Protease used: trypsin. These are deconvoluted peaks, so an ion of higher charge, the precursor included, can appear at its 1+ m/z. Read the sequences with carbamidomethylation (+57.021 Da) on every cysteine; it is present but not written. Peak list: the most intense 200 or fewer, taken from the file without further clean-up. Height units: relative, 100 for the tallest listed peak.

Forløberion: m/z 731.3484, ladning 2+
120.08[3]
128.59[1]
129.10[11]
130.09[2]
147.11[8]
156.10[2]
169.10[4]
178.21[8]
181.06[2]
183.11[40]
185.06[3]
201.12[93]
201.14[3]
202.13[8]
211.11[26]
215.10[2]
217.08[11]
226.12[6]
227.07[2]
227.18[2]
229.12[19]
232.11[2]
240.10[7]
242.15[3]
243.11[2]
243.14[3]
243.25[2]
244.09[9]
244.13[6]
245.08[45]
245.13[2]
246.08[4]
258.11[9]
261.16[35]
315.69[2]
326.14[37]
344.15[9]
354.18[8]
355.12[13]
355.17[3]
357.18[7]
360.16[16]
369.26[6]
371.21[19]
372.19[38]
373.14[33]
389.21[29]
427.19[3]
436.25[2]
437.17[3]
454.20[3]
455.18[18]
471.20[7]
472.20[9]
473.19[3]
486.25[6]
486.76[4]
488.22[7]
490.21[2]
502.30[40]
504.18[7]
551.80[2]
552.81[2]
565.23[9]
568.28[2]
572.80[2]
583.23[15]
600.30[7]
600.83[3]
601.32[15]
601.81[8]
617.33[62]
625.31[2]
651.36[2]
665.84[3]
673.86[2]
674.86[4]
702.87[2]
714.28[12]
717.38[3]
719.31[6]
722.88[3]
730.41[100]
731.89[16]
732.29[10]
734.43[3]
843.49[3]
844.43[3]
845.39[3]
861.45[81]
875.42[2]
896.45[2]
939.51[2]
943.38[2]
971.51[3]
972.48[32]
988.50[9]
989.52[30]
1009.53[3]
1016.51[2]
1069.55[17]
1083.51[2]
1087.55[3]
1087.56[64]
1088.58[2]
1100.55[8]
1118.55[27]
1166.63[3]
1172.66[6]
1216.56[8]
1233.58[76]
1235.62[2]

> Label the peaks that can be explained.
129.10 is y1-H2O, 130.09 is y1-NH3, 147.11 is y1, 201.12 is a2, 202.13 is a2 13C, 211.11 is b2-H2O, 215.10 is internal-VD, 217.08 is internal-DE-CO, 227.07 is internal-DE-H2O, 229.12 is b2, 240.10 is internal-EQ-H2O, 242.15 is internal-IQ, 243.11 is internal-QN, 243.14 is y2-H2O, 244.13 is y2-NH3, 245.08 is internal-DE, 245.13 is internal-ML, 246.08 is internal-DE 13C, 258.11 is internal-EQ, 261.16 is y2, 326.14 is b3-H2O, 344.15 is b3, 357.18 is internal-N(deam)IQ, 360.16 is internal-MLN(deam), 371.21 is y3-H2O, 372.19 is y3-NH3, 373.14 is internal-DEQ, 389.21 is y3, 455.18 is b4-H2O, 472.20 is internal-VDEQ, 473.19 is b4, 488.22 is internal-QMLN(deam), 502.30 is y4, 504.18 is internal-DEQM, 583.23 is b5-H2O, 600.30 is y5-NH3, 617.33 is y5, 714.28 is b6-H2O, 844.43 is y7-NH3, 861.45 is y7, 943.38 is b8-NH3, 972.48 is y8-NH3, 989.52 is y8, 1100.55 is y9-H2O, 1118.55 is y9, 1216.56 is y10-NH3, 1233.58 is y10

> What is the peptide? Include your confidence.
EVDEQMLN(deam)IQNK
Probability correct: 99%

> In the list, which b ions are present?
b2, b3 and b4.

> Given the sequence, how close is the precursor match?
The calculated value is m/z 731.3481, and the resulting error is +0.4 ppm.

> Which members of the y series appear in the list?
y1, y2, y3, y4, y5, y7, y8, y9 and y10.